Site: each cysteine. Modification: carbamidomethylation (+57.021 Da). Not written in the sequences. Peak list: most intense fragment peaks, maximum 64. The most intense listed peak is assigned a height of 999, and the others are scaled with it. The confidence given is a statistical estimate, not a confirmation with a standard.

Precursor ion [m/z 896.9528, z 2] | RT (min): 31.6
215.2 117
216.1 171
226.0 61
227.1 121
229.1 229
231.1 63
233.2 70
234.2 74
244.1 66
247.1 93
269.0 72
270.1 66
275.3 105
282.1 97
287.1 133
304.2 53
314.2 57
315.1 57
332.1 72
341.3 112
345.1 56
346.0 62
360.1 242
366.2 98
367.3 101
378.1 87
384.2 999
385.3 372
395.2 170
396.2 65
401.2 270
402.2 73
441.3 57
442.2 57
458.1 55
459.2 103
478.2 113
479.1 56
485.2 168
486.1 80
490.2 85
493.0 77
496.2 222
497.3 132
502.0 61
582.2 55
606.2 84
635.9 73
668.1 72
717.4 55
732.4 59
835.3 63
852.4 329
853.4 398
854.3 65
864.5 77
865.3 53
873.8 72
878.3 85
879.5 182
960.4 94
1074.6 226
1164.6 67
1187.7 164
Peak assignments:
275.3 → y(2)+
732.4 → y(6)+
960.4 → y(8)+
1074.6 → y(9)+
1187.7 → y(10)+
668.1 → y(11)++
717.4 → y(12)++
229.1 → b(2)+
360.1 → b(3)+
459.2 → b(4)+
606.2 → b(5)+
441.3 → b(4)-H2O+
332.1 → a(3)+
Shortlist:
#1 IDMVM(+15.99)INNNNTELKK [very likely]
Modified residues: oxidation on M5
Precursor error: +2.9 ppm
Intensity explained: 19%
Precursor neutral mass: 1791.891 Da
Order not fixed by the main ion series: I1-D2, N10-L13

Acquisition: The sample was obtained from Bacillus subtilis subsp. subtilis NCIB 3610 = ATCC 6051 = DSM 10. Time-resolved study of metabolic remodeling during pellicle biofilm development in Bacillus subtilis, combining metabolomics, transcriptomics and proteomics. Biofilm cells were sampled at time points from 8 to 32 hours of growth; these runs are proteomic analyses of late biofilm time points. Protease used: trypsin. The method of fragmentation was HCD. The fragment scans are low resolution (about ±0.5 m/z).